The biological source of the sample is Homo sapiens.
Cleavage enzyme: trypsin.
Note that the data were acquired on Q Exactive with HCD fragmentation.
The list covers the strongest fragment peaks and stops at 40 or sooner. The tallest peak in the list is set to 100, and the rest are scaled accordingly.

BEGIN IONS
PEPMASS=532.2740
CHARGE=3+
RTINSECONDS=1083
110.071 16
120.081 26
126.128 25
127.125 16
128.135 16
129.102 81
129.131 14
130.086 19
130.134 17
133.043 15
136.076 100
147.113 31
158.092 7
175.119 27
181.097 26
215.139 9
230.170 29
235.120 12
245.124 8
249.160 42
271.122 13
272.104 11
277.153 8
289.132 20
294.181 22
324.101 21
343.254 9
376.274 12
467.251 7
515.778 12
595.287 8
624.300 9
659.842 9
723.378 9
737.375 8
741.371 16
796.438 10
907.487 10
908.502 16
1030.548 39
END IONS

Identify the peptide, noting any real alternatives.
1. IYC(+57.02)KPHFNQLFK	0.90

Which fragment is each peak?
ion	m/z
H immonium	110.07
F immonium	120.08
y1-H2O	129.10
y1-NH3	130.09
C(cam) immonium	133.04
Y immonium	136.08
y1	147.11
internal PH	235.12
a2	249.16
b2	277.15
internal C(+57.02)K	289.13
y2	294.18
internal YC(+57.02)	324.10
y7^2	467.25
y8^2	515.78
y10^2	659.84
internal PHFNQL	737.38
y11^2	741.37
y6	796.44
y8	1030.55

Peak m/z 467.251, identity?
Peak m/z 467.251 -> y7^2: the last 7 residues (HFNQLFK), charge 2+.

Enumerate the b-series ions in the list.
b2.

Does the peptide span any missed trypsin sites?
None present.

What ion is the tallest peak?
m/z 136.076: Y immonium, the immonium ion of tyrosine.